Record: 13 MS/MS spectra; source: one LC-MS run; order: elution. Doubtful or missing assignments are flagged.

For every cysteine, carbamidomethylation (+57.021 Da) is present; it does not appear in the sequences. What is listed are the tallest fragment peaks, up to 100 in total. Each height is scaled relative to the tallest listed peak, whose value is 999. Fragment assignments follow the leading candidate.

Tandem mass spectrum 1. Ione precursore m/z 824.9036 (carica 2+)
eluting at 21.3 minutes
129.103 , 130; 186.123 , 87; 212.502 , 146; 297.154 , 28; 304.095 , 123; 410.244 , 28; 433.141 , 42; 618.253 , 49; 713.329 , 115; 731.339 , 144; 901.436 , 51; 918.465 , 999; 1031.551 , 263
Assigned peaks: nothing assigned
Possible peptides: unassigned

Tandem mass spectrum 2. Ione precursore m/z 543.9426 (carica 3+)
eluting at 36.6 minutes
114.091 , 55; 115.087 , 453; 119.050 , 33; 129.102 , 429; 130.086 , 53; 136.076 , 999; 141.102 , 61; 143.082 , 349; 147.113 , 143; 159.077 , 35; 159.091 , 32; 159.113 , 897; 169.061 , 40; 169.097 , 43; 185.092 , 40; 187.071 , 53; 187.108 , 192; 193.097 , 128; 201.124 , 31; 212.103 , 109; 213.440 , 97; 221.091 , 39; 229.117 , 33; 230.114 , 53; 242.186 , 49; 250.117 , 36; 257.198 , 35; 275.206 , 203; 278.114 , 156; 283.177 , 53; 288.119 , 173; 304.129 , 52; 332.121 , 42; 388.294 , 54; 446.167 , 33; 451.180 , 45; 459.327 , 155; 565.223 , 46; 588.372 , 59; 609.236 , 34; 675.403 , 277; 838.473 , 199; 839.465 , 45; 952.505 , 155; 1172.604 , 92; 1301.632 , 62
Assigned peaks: nothing assigned
Possible peptides: unassigned

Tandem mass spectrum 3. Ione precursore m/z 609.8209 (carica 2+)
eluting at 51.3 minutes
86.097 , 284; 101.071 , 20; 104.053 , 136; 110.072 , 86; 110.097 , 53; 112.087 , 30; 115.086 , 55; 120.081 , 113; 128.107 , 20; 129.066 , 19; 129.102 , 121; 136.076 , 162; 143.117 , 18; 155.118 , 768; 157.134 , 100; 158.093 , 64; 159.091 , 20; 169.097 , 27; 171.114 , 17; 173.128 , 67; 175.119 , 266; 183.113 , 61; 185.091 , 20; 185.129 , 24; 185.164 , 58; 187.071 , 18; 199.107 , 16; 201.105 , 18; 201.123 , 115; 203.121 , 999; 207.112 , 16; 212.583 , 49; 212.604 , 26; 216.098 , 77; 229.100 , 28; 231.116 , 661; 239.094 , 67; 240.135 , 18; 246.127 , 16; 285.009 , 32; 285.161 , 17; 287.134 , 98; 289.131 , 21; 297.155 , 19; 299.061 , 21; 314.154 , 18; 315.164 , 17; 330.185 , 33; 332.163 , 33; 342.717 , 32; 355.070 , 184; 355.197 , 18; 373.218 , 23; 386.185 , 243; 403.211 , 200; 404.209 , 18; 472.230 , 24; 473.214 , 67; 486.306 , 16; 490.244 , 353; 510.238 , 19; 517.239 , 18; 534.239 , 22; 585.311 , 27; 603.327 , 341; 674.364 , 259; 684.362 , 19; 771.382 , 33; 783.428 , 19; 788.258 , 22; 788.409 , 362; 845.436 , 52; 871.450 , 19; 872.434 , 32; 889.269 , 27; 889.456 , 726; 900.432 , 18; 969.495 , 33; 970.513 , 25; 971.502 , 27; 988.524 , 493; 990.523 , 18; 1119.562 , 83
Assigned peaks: nothing assigned
Possible peptides: no reliable match

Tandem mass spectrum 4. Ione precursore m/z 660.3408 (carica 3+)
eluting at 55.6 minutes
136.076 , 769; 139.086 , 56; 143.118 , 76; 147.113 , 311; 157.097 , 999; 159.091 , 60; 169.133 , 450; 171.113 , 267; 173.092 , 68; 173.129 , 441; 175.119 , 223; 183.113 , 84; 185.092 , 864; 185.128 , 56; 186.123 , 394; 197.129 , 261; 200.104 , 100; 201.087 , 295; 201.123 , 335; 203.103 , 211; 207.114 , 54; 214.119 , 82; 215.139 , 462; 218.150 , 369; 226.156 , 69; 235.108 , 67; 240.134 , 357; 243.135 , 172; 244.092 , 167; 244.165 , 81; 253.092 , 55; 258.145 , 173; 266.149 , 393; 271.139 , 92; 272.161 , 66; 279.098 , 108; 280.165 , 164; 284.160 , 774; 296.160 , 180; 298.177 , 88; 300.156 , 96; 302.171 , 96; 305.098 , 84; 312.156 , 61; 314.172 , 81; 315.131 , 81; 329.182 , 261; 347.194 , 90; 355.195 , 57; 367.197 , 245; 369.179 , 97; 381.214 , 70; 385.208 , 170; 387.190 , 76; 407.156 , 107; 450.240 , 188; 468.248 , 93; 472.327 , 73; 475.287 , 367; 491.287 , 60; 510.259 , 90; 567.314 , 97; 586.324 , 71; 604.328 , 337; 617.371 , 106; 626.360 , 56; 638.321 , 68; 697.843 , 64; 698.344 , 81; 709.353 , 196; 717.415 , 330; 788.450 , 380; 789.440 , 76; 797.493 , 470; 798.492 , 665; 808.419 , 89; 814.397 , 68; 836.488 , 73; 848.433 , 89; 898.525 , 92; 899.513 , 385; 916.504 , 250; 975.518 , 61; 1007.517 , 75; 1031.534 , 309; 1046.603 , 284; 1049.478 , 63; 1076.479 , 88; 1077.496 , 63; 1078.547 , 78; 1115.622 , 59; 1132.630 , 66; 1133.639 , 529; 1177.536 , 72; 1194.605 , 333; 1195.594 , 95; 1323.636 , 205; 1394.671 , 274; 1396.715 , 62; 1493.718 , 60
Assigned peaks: {"y1 +K": 147.113, "y2 +A": 218.150, "y3 +E": 347.194, "y4 +K": 475.287, "y5 +E": 604.328, "y6 +I": 717.415, "y7 +A": 788.450, "y8 +Q": 916.504, "y9 +D": 1031.534, "y10 +Y": 1194.605, "y11 +E": 1323.636, "y12 +A": 1394.671, "y12++": 697.843, "y15++ +TTV": 848.433, "y2-NH3": 201.123, "y3-H2O": 329.182, "y5-H2O": 586.324, "y8-NH3++": 450.240, "internal TVA": 272.161, "internal TTV-H2O": 284.160, "internal AIE-H2O": 296.160, "internal VAE": 300.156, "internal TTV": 302.171, "internal AIE": 314.172, "internal DQA": 315.131, "internal EKE-H2O": 369.179, "internal EKE": 387.190, "internal YDQ": 407.156, "Imm-Y": 136.076, "y12++ 13C": 698.344}
Possible peptides:
1. APLTTVAEYDQAIEKEAK as its M+2 isotope | 90%
Mods: none
Calculated mass: 1976.0102 Da
Explained intensity: 36%
Cleavages seen: 13 of 17
Protein: Chitooligosaccharide deacetylase (SAMN04488557_0902, A0A1I7N075)
Protein positions: 252-269
Order taken from the database: A1-L3, T4-V6

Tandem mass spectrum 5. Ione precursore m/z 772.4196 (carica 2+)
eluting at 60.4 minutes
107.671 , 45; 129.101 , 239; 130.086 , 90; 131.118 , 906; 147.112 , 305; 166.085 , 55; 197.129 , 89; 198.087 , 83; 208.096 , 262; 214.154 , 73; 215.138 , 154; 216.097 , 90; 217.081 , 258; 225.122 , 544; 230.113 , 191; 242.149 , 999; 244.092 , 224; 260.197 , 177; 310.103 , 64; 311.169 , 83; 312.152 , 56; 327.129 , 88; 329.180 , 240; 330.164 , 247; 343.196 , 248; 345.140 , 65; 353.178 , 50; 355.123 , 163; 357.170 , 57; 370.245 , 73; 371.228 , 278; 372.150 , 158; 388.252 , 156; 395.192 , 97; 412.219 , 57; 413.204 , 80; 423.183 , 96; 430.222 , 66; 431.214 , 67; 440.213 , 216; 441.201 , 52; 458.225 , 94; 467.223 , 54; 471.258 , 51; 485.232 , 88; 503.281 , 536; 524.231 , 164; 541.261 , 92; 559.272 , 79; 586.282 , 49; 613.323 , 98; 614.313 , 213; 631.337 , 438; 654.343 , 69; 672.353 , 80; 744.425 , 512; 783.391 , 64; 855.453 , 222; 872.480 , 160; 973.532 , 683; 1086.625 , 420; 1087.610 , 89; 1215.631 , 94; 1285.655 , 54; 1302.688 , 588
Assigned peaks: nothing assigned
Possible peptides: no confident match

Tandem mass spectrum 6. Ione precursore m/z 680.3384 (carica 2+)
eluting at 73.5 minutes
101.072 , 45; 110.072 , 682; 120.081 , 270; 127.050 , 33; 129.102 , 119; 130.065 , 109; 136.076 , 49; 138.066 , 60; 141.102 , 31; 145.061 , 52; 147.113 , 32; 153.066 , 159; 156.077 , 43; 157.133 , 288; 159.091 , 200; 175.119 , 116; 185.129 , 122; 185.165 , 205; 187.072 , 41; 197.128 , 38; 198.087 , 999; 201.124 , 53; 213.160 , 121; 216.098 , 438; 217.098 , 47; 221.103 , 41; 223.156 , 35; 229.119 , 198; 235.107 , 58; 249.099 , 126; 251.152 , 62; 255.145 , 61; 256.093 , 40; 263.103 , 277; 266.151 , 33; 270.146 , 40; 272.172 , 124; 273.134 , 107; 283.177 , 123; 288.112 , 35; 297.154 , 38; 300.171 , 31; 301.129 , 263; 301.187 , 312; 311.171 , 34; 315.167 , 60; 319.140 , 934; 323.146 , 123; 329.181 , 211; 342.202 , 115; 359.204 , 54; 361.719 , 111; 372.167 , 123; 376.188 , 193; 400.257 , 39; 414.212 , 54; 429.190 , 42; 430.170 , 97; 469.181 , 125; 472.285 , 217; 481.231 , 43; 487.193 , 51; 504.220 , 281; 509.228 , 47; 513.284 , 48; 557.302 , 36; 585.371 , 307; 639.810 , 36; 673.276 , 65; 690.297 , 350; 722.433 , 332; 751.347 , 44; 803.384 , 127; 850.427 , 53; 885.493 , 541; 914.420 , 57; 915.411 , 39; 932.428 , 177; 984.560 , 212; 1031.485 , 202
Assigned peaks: {"y2 +H[Oxidation]F": 319.140, "y4 +GQ": 504.220, "y5 +W": 690.297, "y6 +I": 803.384, "y7 +E": 932.428, "y8 +V": 1031.485, "b2 +GS": 145.061, "b3 +A": 216.098, "b4 +I": 329.181, "y2-H2O": 301.129, "y3-H2O": 429.190, "y3-NH3": 430.170, "y4-NH3": 487.193, "y5-NH3": 673.276, "y7-H2O": 914.420, "b2-H2O": 127.050, "b3-H2O": 198.087, "b4-H2O": 311.171, "a4": 301.187, "internal AI-CO": 157.133, "internal AI": 185.129, "internal IV-CO": 185.165, "internal VE-CO": 201.124, "internal IV": 213.160, "internal VE": 229.119, "internal IW": 300.171, "internal IVE": 342.202, "internal WGQ": 372.167, "Imm-Q": 101.072, "Imm-H": 110.072, "Imm-F": 120.081, "Imm-W": 159.091}
Possible peptides:
1. GSAIVEIWGQH[Oxidation]F | 75%
2. other | 25%

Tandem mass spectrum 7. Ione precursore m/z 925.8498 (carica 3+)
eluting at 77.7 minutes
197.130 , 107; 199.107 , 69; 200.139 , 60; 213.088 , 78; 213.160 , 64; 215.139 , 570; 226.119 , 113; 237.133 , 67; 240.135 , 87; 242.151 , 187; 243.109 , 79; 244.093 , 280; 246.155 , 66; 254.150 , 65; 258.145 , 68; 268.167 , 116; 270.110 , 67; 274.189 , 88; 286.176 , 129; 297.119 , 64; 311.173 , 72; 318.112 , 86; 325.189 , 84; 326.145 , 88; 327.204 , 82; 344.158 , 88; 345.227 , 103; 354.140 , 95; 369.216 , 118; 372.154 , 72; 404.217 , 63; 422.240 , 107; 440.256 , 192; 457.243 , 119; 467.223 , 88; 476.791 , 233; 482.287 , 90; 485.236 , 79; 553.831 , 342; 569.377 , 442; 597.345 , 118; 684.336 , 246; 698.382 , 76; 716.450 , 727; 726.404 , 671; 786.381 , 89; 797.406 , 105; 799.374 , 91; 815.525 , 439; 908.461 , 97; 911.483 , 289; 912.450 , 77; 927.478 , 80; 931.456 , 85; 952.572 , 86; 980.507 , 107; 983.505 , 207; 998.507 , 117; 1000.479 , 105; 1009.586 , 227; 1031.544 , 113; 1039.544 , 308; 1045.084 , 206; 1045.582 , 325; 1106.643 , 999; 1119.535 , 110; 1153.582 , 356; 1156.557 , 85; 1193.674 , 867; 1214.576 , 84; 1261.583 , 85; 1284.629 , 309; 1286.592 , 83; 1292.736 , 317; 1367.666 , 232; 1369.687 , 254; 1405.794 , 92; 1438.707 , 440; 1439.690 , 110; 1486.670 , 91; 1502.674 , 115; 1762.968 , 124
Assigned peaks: nothing assigned
Possible peptides: unidentified

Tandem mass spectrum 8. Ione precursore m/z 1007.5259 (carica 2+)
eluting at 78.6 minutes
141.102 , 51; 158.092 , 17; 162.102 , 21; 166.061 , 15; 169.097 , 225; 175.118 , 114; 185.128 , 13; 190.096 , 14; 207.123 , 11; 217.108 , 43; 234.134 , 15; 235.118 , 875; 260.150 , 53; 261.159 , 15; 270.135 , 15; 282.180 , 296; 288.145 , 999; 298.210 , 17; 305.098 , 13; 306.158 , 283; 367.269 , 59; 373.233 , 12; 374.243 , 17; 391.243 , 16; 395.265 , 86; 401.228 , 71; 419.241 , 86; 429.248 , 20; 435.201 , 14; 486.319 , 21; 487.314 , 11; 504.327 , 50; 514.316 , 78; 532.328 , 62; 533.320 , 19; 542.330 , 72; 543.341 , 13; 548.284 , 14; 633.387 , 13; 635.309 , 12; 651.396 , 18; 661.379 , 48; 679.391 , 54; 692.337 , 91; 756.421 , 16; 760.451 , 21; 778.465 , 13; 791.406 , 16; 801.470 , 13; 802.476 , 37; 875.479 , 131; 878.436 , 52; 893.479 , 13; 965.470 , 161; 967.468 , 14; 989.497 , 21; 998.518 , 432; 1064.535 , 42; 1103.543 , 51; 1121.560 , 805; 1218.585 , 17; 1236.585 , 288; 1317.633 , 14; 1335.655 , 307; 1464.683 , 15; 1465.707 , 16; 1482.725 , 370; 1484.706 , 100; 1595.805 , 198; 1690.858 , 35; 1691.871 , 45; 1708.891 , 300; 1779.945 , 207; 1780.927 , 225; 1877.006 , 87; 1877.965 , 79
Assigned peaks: nothing assigned
Possible peptides: unidentified

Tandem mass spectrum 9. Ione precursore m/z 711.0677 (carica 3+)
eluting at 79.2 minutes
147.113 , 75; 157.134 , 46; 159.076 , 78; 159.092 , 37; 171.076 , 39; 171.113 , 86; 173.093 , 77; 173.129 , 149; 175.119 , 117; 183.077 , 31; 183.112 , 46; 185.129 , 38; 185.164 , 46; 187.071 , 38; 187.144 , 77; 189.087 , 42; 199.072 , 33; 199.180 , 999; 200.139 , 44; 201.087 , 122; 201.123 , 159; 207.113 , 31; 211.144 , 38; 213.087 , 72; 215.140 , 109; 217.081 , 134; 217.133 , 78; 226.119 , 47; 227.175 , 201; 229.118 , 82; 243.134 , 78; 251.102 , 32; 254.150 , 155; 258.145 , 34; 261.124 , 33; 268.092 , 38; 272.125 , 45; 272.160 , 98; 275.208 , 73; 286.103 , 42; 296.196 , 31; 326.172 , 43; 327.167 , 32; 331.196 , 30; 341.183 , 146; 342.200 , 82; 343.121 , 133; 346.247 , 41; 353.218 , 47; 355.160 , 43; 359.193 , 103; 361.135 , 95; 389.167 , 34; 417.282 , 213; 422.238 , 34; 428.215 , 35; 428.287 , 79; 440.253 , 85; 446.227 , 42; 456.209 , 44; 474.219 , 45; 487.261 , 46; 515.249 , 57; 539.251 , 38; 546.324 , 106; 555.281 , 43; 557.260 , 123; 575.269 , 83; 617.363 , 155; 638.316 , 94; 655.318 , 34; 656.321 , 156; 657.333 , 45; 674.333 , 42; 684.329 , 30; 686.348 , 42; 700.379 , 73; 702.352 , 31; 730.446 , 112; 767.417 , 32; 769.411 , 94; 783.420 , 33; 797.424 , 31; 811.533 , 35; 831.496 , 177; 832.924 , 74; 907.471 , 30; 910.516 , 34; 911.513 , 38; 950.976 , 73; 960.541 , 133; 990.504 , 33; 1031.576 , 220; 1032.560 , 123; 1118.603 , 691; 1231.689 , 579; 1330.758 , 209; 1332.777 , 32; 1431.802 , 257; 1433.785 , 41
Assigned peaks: nothing assigned
Possible peptides: no peptide assigned

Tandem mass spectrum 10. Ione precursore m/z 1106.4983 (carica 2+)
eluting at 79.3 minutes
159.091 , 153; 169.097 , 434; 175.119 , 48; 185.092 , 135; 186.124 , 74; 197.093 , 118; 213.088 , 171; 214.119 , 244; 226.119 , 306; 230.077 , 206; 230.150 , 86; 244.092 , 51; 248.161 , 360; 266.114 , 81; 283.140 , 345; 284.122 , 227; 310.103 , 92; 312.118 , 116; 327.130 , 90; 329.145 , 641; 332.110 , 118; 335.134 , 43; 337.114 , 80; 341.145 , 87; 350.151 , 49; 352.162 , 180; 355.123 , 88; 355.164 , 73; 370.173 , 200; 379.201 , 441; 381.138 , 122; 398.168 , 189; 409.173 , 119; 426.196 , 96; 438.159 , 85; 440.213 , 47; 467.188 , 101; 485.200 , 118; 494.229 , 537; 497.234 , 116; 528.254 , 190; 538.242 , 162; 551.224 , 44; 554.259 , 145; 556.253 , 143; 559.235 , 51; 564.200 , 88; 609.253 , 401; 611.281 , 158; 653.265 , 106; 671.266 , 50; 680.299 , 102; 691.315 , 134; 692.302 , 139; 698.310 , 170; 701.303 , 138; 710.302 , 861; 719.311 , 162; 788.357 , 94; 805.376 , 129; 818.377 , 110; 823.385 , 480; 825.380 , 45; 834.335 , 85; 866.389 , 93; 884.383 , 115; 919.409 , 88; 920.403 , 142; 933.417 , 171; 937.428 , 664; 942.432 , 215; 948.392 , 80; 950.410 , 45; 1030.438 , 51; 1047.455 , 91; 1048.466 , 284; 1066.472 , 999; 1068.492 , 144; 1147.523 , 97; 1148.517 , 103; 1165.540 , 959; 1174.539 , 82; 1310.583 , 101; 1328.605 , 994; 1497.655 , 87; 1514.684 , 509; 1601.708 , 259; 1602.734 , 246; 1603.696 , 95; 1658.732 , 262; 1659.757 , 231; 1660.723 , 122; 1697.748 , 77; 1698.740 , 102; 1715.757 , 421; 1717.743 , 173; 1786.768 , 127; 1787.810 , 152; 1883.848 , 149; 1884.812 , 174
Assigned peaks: nothing assigned
Possible peptides: no confident match

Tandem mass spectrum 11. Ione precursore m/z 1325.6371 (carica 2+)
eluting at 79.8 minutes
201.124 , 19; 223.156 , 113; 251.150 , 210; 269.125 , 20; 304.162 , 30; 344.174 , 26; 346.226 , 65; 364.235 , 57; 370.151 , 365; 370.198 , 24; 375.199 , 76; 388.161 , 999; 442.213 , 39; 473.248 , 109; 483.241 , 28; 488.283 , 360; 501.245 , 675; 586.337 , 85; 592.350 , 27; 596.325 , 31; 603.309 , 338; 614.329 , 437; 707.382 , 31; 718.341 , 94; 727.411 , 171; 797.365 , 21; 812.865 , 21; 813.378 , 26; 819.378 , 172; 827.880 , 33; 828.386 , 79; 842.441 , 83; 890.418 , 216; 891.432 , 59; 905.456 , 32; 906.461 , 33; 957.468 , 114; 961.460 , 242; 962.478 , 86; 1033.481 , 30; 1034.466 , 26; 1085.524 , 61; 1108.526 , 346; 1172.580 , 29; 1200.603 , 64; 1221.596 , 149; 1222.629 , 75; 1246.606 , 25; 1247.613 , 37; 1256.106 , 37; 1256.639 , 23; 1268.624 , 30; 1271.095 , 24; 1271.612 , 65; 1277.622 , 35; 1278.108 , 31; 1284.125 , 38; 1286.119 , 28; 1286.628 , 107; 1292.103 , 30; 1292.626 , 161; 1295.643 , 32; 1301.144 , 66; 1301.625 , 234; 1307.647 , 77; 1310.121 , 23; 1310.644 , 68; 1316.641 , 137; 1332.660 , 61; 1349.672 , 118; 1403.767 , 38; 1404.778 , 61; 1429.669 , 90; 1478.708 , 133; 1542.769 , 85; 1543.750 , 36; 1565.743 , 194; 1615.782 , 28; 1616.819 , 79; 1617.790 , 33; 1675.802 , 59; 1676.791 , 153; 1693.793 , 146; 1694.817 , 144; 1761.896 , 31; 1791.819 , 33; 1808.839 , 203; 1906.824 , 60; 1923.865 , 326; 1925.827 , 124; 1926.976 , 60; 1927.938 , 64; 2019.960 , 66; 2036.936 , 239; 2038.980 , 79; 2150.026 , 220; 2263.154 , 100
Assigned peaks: {"y2 +ER": 304.162, "y3 +A": 375.199, "y4 +I": 488.283, "y5 +D": 603.309, "y6 +D": 718.341, "y7 +T": 819.378, "y8 +A": 890.418, "y9 +A": 961.460, "y10 +F": 1108.526, "y12 +QI": 1349.672, "a3": 388.161, "internal HLL": 364.235}
Possible peptides:
1. DYHLLLDEQGDQIFAATDDIAER as its M+2 isotope | 98%
Mods: none
Calculated mass: 2647.2402 Da
Explained intensity: 28%
Cleavages seen: 10 of 22
Protein: Starvation-inducible DNA-binding protein (SAMN04488557_3005, A0A1I7NR74)
Protein positions: 60-82
Order taken from the database: D1-D11, Q12-I13, E22-R23

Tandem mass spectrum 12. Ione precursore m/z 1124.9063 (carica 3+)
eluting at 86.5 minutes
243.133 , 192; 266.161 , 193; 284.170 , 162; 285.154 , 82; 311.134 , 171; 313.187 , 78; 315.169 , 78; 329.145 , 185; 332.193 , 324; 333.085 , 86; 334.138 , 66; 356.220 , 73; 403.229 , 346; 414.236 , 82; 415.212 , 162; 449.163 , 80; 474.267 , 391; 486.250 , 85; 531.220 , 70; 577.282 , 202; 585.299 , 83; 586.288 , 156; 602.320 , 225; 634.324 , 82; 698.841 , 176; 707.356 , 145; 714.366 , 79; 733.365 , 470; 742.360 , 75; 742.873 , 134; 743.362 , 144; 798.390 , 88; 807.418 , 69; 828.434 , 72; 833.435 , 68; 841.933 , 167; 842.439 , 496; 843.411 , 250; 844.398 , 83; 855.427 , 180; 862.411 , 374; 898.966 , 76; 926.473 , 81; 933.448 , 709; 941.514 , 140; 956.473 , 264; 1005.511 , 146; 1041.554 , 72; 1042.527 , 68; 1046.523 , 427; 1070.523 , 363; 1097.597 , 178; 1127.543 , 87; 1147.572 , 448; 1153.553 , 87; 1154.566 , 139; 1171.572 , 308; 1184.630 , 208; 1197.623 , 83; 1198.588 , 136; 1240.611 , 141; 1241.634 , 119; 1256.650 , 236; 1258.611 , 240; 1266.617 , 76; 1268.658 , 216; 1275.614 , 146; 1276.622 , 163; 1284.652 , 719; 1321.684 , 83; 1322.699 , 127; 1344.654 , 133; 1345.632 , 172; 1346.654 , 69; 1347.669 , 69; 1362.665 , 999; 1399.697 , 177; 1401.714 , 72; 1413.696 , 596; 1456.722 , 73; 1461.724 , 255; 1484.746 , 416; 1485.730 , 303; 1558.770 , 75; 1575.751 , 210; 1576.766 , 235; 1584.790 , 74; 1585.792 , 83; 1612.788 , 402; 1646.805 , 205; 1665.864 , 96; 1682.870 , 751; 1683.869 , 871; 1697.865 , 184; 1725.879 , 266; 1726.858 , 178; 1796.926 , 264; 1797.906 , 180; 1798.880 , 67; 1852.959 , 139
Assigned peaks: {"y2 +HK": 284.170, "y3 +M": 415.212, "y4 +A": 486.250, "y8": 828.434, "y9 +L": 941.514, "y11 +GV": 1097.597, "y12 +S": 1184.630, "y13 +H": 1321.684, "y15 +YT": 1585.792, "y16 +P": 1682.870, "y16++": 841.933, "y18 +GI": 1852.959, "b3 +FGE": 334.138, "b4 +D": 449.163, "y2-H2O": 266.161, "y16-NH3": 1665.864, "y16-NH3++": 833.435, "y16++ 13C": 842.439, "y16 13C": 1683.869}
Possible peptides:
1. FGEDGCVQGVLELLGIPYTHSGVLASALAMHK as its M+3 isotope | 85%
2. other | 15%
Mods: only the fixed ones
Calculated mass: 3368.6897 Da
Explained intensity: 20%
Cleavages seen: 13 of 31
Protein: D-alanine--D-alanine ligase (ddl, A0A1I7MU27)
Protein positions: 76-107
Order taken from the database: F1-E3, G5-L14, G15-I16, Y18-T19, G22-V23, A25-L28, H31-K32

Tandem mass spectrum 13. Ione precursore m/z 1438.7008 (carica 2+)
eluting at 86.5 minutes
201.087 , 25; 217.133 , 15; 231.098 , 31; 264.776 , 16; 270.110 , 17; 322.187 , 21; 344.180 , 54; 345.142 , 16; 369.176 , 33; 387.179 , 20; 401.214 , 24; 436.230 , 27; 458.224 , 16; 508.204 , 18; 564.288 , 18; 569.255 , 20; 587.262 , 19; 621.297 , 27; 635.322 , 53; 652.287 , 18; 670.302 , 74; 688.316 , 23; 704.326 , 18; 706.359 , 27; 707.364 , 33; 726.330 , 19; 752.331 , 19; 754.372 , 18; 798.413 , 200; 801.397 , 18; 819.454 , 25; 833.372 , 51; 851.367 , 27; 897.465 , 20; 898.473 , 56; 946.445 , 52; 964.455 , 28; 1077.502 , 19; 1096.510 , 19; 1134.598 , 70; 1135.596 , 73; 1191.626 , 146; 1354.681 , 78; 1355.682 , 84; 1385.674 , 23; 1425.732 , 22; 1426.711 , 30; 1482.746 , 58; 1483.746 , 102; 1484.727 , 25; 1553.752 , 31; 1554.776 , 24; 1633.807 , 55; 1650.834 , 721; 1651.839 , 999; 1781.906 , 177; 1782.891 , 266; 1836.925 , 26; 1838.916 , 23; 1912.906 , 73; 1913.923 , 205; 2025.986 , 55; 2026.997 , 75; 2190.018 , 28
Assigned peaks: {"y2 +FR": 322.187, "y3 +N": 436.230, "y4 +Q": 564.288, "y5 +A": 635.322, "y6 +A": 706.359, "y7 +L": 819.454, "y10 +PAF": 1134.598, "y11 +G": 1191.626, "y12 +Y": 1354.681, "y13 +A": 1425.732, "y14 +G": 1482.746, "y16 +PA": 1650.834, "y17 +M": 1781.906, "y18 +M": 1912.906, "y19 +L": 2025.986, "y16-NH3": 1633.807, "y6 13C": 707.364, "y10 13C": 1135.596, "y12 13C": 1355.682, "y14 13C": 1483.746, "y16 13C": 1651.839, "y18 13C": 1913.923, "y19 13C": 2026.997}
Possible peptides:
1. AQLADDAYLMMPAGAYGPAFLAAQNFR as its M+3 isotope | 95%
2. AQ[Deamidated]LADDAYLMMPAGAYGPAFLAAQNFR as its M+2 isotope | 5%
Mods: none
Calculated mass: 2872.3677 Da
Explained intensity: 68%
Cleavages seen: 15 of 26
Protein: Lytic murein transglycosylase (SAMN04488557_0565, A0A1I7MWJ3)
Protein positions: 290-316
Order taken from the database: A1-Y8, P12-A13, P18-F20, F26-R27

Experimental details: The sample under study is from Hyphomicrobium sp. MC8b. Cell pellets lysed in LDS buffer with bead beating; short SDS-PAGE, single gel band in-gel trypsin digestion; nanoLC C18 90-min gradient on Q Exactive HF, Top20 data-dependent HCD, label-free quantification. Sample details: strain: MC8b; material: cells; medium: mineral minimal medium; time: exponential phase; genome: PRJEB40967. Peptides were produced with trypsin as the protease. Instrument | Q Exactive HF.